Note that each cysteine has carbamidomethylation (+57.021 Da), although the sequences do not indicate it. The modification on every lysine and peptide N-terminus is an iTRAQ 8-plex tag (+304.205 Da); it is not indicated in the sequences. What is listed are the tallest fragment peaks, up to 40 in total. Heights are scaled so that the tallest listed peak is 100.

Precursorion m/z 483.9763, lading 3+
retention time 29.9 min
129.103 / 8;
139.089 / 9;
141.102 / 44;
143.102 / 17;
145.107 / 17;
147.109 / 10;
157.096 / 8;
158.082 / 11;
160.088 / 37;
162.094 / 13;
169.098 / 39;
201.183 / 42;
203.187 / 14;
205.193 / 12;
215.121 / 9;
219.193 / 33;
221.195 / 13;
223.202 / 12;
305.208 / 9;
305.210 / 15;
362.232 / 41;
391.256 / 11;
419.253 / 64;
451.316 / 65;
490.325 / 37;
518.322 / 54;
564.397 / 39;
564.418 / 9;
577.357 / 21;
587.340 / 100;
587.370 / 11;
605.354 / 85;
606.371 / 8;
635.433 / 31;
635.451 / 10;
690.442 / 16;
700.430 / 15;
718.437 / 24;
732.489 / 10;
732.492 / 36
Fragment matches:
int GV-CO 129.103
int PA-CO 141.102
int GV 157.096
int PA 169.098
cleaved tag 305.210
b1 362.232
a2 391.256
b2 419.253
y1 451.316
a3 490.325
b3 518.322
y2 564.397
a4 577.357
b4-H2O 587.340
b4 605.354
y3 635.433
a5 690.442
b5-H2O 700.430
b5 718.437
y4 732.492
Candidate: GGVSLPALK
Posterior probability: 99%
Precursor error: -7.3 ppm; Share of listed intensity explained: 71%; Cleavages seen: 8 of 8; Observed mass: 1448.907 Da; Stretches of unproven order: none

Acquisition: Sample source (organism): Mus musculus. The proteins underwent trypsin digestion. The experiment used TripleTOF 5600 as its mass spectrometer.